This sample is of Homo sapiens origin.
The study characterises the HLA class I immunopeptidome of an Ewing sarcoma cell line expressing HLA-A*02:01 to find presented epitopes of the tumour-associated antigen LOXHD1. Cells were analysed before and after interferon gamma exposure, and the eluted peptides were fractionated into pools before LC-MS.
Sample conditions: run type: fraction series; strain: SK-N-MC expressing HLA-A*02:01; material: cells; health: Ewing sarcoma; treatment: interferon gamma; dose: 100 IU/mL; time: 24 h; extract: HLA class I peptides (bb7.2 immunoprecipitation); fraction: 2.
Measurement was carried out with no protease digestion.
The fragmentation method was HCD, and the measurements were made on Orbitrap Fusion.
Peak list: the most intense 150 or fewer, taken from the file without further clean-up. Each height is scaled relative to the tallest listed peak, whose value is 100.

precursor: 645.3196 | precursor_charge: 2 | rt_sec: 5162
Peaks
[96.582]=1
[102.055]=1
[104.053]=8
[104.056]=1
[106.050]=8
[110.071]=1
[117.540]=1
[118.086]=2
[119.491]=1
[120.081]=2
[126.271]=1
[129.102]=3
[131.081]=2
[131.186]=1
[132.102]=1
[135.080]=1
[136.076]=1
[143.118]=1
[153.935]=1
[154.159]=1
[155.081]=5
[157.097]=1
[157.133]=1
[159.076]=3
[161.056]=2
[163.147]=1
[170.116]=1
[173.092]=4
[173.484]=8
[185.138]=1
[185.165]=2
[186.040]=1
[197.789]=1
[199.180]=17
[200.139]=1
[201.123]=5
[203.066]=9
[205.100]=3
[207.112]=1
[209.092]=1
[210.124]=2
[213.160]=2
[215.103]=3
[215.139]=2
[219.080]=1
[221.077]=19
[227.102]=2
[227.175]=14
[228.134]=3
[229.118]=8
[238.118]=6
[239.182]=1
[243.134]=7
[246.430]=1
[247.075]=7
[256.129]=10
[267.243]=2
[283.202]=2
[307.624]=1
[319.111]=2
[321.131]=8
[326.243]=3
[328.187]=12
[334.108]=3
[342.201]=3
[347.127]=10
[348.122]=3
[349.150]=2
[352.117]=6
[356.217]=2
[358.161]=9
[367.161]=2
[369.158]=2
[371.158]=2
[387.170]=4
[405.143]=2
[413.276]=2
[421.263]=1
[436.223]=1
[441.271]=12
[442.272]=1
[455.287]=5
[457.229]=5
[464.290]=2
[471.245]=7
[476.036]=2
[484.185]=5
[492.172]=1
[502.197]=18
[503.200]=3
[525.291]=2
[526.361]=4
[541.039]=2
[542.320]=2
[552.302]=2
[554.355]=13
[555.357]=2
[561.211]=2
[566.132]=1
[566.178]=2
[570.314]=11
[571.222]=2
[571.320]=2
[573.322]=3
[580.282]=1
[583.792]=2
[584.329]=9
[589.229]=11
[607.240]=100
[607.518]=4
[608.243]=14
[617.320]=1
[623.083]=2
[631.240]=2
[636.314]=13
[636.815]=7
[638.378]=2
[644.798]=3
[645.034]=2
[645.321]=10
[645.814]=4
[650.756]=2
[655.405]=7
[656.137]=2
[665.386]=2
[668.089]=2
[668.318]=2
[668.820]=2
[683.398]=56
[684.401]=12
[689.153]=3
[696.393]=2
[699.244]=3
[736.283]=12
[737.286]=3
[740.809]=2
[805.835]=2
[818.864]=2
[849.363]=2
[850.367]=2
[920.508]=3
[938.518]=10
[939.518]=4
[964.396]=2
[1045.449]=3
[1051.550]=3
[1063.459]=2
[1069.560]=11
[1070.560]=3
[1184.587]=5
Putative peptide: ILVDLEPGTMDS
Match confidence: 99%
Explained intensity: 72%
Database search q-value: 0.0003
Matched peaks: {"102.055": "immonium E", "104.053": "immonium M", "106.050": "y1", "131.081": "int. GT-CO", "155.081": "int. PG", "159.076": "int. GT", "185.165": "int. LV-CO", "199.180": "a2", "201.123": "int. DL-CO", "203.066": "y2-H2O", "209.092": "int. EP-H2O", "213.160": "int. LV", "215.103": "int. VD", "215.139": "int. LE-CO", "219.080": "int. MD-CO", "221.077": "y2", "227.102": "int. EP", "227.175": "b2", "229.118": "int. DL", "238.118": "int. PGT-H2O", "243.134": "int. LE", "247.075": "int. MD", "256.129": "int. PGT", "326.243": "b3", "328.187": "int. LVD", "334.108": "y3-H2O", "348.122": "int. TMD", "352.117": "y3", "358.161": "int. DLE", "387.170": "int. PGTM", "405.143": "int. GTMD", "413.276": "a4", "441.271": "b4", "442.272": "b4 isotope", "457.229": "int. VDLE", "492.172": "y5-H2O", "502.197": "int. PGTMD", "503.200": "int. PGTMD isotope", "526.361": "a5", "554.355": "b5", "555.357": "b5 isotope", "589.229": "y6-H2O", "607.240": "y6", "608.243": "y6 isotope", "636.314": "precursor-H2O++", "636.815": "precursor-H2O++ isotope", "645.321": "precursor++", "655.405": "a6", "665.386": "b6-H2O", "683.398": "b6", "684.401": "b6 isotope", "736.283": "y7", "737.286": "y7 isotope", "849.363": "y8", "850.367": "y8 isotope", "920.508": "b9-H2O", "938.518": "b9", "939.518": "b9 isotope", "964.396": "y9", "1045.449": "y10-H2O", "1051.550": "b10-H2O", "1063.459": "y10", "1069.560": "b10", "1070.560": "b10 isotope", "1184.587": "b11"}